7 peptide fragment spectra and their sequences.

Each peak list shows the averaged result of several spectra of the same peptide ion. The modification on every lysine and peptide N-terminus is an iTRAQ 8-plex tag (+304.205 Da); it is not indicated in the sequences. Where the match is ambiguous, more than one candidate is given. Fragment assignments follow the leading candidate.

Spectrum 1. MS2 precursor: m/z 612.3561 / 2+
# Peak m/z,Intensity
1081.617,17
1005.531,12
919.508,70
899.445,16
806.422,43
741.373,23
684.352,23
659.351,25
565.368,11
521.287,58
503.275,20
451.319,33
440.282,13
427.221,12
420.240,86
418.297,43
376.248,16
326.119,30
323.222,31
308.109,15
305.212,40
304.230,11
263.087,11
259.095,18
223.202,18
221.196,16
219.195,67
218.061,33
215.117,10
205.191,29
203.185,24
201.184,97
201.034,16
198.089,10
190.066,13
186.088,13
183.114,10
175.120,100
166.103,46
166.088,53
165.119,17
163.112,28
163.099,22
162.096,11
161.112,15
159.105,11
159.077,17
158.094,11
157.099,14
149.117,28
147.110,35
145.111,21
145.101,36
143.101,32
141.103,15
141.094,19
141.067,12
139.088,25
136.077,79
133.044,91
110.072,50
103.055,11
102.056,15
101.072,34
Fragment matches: 175.120 [y1 +R], 659.351 [y6], 806.422 [y7 +F], 418.297 [b1 +L], 565.368 [b2 +F], 158.094 [y1-NH3], 101.072 [immonium Q], 305.212 [whole tag]
Match: LFAGQIDR
ID confidence: 0.90
Monoisotopic mass: 1222.6977 Da
Explained intensity: 16%

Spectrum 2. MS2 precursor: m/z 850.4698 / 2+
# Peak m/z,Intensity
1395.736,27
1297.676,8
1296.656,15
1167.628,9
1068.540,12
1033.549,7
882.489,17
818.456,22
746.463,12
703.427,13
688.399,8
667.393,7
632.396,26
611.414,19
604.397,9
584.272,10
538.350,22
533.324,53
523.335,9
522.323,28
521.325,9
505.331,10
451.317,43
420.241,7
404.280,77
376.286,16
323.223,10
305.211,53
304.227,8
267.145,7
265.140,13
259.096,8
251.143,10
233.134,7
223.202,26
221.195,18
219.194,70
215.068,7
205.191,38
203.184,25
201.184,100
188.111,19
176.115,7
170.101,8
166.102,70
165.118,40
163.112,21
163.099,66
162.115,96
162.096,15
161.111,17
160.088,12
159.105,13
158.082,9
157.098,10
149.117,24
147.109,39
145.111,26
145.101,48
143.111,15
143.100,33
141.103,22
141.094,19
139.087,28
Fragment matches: 451.317 [y1 +K], 538.350 [y2 +S], 667.393 [y3 +E], 882.489 [y5 +TN], 1068.540 [y7 +AD], 1167.628 [y8 +V], 1296.656 [y9 +E], 404.280 [b1 +V], 533.324 [b2 +E], 632.396 [b3 +V], 703.427 [b4 +A], 818.456 [b5 +D], 1033.549 [b7 +TN], 521.325 [y2-NH3], 376.286 [a1], 505.331 [a2], 604.397 [a3], 305.211 [whole tag], 1297.676 [y9 isotope]
Match: VEVADTNESK
ID confidence: 0.99
Monoisotopic mass: 1698.9250 Da
Explained intensity: 28%

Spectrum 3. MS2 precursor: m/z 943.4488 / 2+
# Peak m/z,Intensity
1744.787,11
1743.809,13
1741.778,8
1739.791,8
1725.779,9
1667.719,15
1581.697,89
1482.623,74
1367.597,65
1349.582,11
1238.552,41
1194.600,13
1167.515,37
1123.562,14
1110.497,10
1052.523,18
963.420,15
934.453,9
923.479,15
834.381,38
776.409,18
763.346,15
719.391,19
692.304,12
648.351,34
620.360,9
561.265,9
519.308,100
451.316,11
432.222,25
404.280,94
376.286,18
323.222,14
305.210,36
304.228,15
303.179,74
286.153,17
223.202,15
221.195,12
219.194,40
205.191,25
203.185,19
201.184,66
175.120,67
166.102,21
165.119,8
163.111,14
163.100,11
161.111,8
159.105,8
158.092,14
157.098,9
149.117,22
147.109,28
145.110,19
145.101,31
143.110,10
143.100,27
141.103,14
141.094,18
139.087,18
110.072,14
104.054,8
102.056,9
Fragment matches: 175.120 [y1 +R], 303.179 [y2 +Q], 432.222 [y3 +E], 561.265 [y4 +E], 692.304 [y5 +M], 763.346 [y6 +A], 834.381 [y7 +A], 963.420 [y8 +E], 1110.497 [y9 +F], 1167.515 [y10 +G], 1238.552 [y11 +A], 1367.597 [y12 +E], 1482.623 [y13 +D], 404.280 [b1 +V], 519.308 [b2 +D], 648.351 [b3 +E], 719.391 [b4 +A], 776.409 [b5 +G], 923.479 [b6 +F], 1052.523 [b7 +E], 1123.562 [b8 +A], 1194.600 [b9 +A], 158.092 [y1-NH3], 286.153 [y2-NH3], 1349.582 [y12-H2O], 376.286 [a1], 620.360 [a3], 934.453 [parent-H2O 2+], 102.056 [immonium E], 104.054 [immonium M], 305.210 [whole tag]
Match: VDEAGFEAAMEEQR
ID confidence: 0.99
Monoisotopic mass: 1884.8830 Da
Explained intensity: 59%

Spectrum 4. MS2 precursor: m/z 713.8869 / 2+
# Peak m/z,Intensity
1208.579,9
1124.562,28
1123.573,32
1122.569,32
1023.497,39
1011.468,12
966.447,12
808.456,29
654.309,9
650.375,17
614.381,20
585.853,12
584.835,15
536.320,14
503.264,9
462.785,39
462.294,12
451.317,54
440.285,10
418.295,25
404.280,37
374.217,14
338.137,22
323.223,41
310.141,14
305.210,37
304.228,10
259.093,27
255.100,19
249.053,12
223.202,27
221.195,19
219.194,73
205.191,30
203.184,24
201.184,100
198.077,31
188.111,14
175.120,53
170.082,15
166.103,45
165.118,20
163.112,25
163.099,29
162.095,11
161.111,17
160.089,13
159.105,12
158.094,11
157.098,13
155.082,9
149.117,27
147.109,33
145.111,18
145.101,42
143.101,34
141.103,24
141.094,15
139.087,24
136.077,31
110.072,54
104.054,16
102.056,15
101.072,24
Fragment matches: 175.120 [y1 +R], 374.217 [y3 +AQ], 503.264 [y4 +E], 1023.497 [y8], 404.280 [b1 +V], 158.094 [y1-NH3], 101.072 [immonium Q], 102.056 [immonium E], 104.054 [immonium M], 305.210 [whole tag]
Match: VFMIEEAQR
ID confidence: 0.90
Monoisotopic mass: 1425.7593 Da
Explained intensity: 16%

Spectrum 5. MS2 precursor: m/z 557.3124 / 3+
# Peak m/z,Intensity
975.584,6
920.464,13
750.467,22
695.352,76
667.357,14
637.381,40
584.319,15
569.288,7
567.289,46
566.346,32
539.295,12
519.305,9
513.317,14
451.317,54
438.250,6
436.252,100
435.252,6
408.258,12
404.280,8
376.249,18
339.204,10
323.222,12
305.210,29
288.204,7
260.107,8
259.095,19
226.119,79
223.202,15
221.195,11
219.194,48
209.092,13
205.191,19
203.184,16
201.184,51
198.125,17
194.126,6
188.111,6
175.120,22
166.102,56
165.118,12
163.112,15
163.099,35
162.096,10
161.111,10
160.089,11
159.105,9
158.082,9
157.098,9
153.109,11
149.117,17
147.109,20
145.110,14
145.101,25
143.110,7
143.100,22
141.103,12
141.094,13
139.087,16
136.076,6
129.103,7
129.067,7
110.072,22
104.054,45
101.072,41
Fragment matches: 451.317 [y1 +K], 566.346 [y2 +D], 637.381 [y3 +A], 750.467 [y4 +L], 975.584 [y6 +PQ], 436.252 [b1 +M], 567.289 [b2 +M], 695.352 [b3 +Q], 920.464 [b5 +PQ], 408.258 [a1], 539.295 [a2], 667.357 [a3], 339.204 [int. PQL], 101.072 [immonium Q], 104.054 [immonium M], 305.210 [whole tag]
Match: MMQPQLADK
ID confidence: 0.99
Monoisotopic mass: 1668.9153 Da
Explained intensity: 41%

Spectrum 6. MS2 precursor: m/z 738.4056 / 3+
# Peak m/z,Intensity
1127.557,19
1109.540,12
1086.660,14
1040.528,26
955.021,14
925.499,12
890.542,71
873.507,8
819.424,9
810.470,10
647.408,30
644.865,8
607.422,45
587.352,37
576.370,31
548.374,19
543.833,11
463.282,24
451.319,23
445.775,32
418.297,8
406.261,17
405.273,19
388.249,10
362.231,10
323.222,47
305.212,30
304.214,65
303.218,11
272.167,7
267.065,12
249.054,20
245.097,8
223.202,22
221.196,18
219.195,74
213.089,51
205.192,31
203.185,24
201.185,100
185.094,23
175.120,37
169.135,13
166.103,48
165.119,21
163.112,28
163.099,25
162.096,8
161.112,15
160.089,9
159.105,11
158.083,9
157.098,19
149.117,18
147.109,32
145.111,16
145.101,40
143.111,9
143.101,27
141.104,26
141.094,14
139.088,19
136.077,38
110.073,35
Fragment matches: 175.120 [y1 +R], 607.422 [y2 +K], 304.214 [y2 2+], 890.542 [y5 +PAD], 445.775 [y5 2+], 1086.660 [y7 +PV], 543.833 [y7 2+], 587.352 [y8 2+ +S], 644.865 [y9 2+ +D], 819.424 [y12 2+ +AYD], 406.261 [b1 +T], 463.282 [b2 +G], 576.370 [b3 +I], 647.408 [b4 +A], 810.470 [b5 +Y], 925.499 [b6 +D], 1040.528 [b7 +D], 1127.557 [b8 +S], 873.507 [y5-NH3], 1109.540 [b8-H2O], 548.374 [a3], 136.077 [immonium Y], 305.212 [whole tag]
Match: TGIAYDDSPVPADKR
ID confidence: 0.99
Monoisotopic mass: 2212.1949 Da
Explained intensity: 38%

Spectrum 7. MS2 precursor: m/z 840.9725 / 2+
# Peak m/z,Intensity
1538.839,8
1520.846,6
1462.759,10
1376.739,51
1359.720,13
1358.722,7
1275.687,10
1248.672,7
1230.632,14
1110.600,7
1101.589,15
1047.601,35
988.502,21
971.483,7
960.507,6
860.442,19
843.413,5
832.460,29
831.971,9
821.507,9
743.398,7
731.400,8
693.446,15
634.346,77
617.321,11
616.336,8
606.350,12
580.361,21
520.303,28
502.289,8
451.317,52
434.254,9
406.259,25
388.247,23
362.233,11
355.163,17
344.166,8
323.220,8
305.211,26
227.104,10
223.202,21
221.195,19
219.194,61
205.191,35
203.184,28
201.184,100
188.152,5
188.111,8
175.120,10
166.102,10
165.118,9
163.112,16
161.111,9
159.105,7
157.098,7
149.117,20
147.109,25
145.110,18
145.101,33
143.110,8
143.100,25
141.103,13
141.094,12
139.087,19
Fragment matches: 451.317 [y1 +K], 580.361 [y2 +E], 693.446 [y3 +L], 821.507 [y4 +Q], 1047.601 [y6 +PE], 1275.687 [y8 +NN], 406.259 [b1 +T], 520.303 [b2 +N], 634.346 [b3 +N], 731.400 [b4 +P], 860.442 [b5 +E], 988.502 [b6 +Q], 1101.589 [b7 +L], 1230.632 [b8 +E], 502.289 [b2-H2O], 616.336 [b3-H2O], 617.321 [b3-NH3], 843.413 [b5-NH3], 971.483 [b6-NH3], 606.350 [a3], 960.507 [a6], 831.971 [parent-H2O 2+], 832.460 [parent-NH3 2+], 355.163 [int. PEQ], 305.211 [whole tag]
Match: TNNPEQLEK
ID confidence: 0.99
Monoisotopic mass: 1679.9304 Da
Explained intensity: 41%

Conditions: The sample originates from Escherichia coli. Spectra were acquired by HCD fragmentation.